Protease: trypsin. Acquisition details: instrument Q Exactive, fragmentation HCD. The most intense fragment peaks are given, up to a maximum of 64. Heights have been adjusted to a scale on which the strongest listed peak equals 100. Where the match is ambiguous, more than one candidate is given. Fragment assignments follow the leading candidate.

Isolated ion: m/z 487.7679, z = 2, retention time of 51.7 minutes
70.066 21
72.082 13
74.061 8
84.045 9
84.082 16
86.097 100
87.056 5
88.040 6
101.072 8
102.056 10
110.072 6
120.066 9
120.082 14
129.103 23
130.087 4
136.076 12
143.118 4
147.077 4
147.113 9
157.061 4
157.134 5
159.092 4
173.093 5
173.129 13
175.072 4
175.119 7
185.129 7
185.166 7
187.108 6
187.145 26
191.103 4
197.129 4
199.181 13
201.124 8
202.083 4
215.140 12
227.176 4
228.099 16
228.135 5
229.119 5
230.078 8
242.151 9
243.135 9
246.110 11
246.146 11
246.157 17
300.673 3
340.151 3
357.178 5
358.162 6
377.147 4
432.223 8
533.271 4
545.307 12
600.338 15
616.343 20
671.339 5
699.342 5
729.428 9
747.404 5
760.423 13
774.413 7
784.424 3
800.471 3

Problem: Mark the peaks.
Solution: {"y1": 175.119, "y2": 246.157, "y4": 432.223, "y5": 545.307, "y6": 616.343, "y7": 729.428, "y8": 800.471, "b2": 175.072, "b3": 246.110, "b2-H2O": 157.061, "b3-H2O": 228.099, "a2": 147.077, "imm. L/I": 86.097, "imm. D": 88.040}

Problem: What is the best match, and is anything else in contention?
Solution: SSALAIADAR
Reliability: 0.99
Alternatives: -

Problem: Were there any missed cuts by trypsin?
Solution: There are none.